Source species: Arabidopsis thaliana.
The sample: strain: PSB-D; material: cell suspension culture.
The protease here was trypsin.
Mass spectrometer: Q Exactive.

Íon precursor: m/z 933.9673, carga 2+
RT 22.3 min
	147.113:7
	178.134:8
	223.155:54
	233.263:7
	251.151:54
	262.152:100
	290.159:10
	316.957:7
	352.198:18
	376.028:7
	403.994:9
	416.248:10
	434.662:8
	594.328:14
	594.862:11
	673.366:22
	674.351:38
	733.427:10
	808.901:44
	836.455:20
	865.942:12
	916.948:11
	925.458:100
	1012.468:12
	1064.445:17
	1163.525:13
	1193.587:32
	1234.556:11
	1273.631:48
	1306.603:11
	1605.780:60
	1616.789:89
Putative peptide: HITLENNENKPVTN[+0.9840]SR
Reliability: 0.85
Close rivals: none of these, 0.15
Bonds covered: 5 of 15 | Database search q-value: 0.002 | Order not fixed by the main ion series: H1-I2, L4-E5, N6-K10, P11-N14, S15-R16
Ion assignments: 262.152 y2+, 925.458 precursor-NH3++, 1616.789 y14+, 1605.780 b14+, 251.151 b2+, 223.155 a2+, 1273.631 y11+, 808.901 y14++, 674.351 y6+, 1193.587 b10+, 352.198 b3+, 594.328 b5+